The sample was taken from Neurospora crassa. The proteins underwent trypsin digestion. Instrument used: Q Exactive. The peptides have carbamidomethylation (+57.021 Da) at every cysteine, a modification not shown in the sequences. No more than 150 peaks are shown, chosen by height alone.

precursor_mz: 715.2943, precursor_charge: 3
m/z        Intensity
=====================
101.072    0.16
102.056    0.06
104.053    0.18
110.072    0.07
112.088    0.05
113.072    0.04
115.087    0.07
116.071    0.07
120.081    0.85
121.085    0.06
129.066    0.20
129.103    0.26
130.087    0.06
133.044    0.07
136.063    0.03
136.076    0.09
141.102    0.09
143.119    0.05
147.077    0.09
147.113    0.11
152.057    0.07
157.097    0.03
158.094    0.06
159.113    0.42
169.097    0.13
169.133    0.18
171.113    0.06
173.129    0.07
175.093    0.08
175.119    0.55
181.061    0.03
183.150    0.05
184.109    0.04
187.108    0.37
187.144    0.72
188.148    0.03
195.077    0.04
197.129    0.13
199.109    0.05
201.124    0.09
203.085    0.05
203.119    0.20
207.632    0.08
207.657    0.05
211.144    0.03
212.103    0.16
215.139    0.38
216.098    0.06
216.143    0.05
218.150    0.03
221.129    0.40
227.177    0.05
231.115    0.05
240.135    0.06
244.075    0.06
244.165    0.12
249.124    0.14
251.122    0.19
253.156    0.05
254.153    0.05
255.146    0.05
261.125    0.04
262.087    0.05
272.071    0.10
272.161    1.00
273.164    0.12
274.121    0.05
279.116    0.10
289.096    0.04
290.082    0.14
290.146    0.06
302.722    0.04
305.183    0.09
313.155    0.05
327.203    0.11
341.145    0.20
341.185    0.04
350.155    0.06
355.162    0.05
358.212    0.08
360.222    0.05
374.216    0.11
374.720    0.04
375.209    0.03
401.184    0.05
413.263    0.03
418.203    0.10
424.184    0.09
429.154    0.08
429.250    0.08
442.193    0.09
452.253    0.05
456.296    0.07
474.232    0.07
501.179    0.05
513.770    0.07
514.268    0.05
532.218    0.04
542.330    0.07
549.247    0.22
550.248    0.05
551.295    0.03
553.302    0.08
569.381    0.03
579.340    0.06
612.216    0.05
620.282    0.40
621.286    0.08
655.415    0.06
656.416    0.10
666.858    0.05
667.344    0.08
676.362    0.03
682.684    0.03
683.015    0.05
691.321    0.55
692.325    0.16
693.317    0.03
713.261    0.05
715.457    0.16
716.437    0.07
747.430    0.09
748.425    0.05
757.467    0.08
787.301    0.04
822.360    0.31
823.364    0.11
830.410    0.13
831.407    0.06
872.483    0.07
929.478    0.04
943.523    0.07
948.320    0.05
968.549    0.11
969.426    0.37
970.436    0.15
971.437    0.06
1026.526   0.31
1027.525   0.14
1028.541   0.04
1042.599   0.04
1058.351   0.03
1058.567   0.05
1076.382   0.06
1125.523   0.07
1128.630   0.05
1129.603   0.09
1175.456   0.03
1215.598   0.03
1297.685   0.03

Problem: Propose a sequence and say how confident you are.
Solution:
- ECPNETCGAGVFMAAMQDR (near certain)

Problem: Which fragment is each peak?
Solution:
mz,ion
101.072,immonium Q
102.056,a1
104.053,immonium M
112.088,immonium R-17
120.081,immonium F
121.085,immonium F M+1
133.044,immonium C(cam)
158.094,y1-17
175.119,y1
262.087,a2
272.071,b2-18
274.121,int. MAA
289.096,int. CGA
290.082,b2
290.146,y2
341.145,int. PNE
350.155,int. FMA
401.184,y3-17
418.203,y3
442.193,int. PNET
501.179,b4
532.218,y4-17
549.247,y4
550.248,y4 M+1
612.216,b5-18
620.282,y5
621.286,y5 M+1
691.321,y6
692.325,y6 M+1
713.261,b6-18
822.360,y7
823.364,y7 M+1
948.320,b8
969.426,y8
970.436,y8 M+1
971.437,y8 M+2
1058.351,b10-18
1076.382,b10
1125.523,y10
1175.456,b11